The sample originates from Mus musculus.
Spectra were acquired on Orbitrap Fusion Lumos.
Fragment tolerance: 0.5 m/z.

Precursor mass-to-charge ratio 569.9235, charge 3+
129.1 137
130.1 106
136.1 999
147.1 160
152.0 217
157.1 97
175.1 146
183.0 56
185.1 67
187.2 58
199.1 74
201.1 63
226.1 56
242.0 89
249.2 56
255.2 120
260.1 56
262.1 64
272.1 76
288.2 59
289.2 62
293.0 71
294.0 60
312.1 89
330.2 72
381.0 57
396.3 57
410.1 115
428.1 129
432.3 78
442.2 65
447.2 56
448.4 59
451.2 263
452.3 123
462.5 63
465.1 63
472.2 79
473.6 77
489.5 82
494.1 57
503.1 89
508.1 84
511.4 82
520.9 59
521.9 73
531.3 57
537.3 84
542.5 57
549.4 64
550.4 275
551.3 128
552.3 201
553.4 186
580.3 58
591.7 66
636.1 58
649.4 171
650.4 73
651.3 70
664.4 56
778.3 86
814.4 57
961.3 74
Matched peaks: 175.1 is y1 | 288.2 is y2 | 451.2 is y3 | 550.4 is y4 | 649.4 is y5 | 778.3 is y6 | 157.1 is y1-18 | 636.1 is y11-98^2 | 664.4 is y12-98^2 | 185.1 is b2-98 | 242.0 is b3-98 | 511.4 is b5-98 | 428.1 is b7-18^2 | 961.3 is b9-98 | 580.3 is b11-98^2 | 312.1 is a3 | 537.3 is parent-98^3 | 136.1 is imm Y | 551.3 is y4+i | 650.4 is y5+i
Plausible peptides:
1) S(ph)DGLRS(ph)PGEVVYLR - 99%
Formula: C67H112N20O28P2
Monoisotopic mass: 1706.7430 Da
Precursor error: +3.3 ppm
Explained intensity: 46%
Bonds covered: 6 of 13
Precursor neutral mass: 1706.749 Da